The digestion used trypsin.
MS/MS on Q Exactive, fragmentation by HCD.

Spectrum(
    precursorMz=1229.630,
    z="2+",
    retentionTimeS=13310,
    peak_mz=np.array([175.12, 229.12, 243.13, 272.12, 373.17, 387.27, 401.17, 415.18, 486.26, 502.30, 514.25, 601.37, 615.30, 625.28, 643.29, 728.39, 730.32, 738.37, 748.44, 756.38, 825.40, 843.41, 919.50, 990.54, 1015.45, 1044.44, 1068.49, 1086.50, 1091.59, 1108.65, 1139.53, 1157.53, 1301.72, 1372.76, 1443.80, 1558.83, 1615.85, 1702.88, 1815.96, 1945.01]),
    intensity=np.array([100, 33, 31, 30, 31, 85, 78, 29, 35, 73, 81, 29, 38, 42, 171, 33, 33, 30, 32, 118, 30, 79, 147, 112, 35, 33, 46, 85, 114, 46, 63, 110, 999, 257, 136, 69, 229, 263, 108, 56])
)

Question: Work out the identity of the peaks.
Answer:
175.12 → y1
229.12 → int. DI
243.13 → int. IE
272.12 → int. VDG
387.27 → y3
401.17 → int. EVDG
502.30 → y4
601.37 → y5
728.39 → b7
748.44 → y6
825.40 → b8-H2O
843.41 → b8
919.50 → y8
990.54 → y9
1015.45 → b10
1068.49 → b11-H2O
1086.50 → b11
1091.59 → y10
1139.53 → b12-H2O
1157.53 → b12
1301.72 → y12
1372.76 → y13
1443.80 → y14
1558.83 → y15
1615.85 → y16

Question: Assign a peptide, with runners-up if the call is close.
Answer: GDITIEVDGDAAPLTAGNFVDLVR [99%]

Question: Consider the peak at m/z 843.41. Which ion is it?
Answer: Ion: b8. m/z: 843.41. Corresponds to the first 8 residues (GDITIEVD), charge 1+.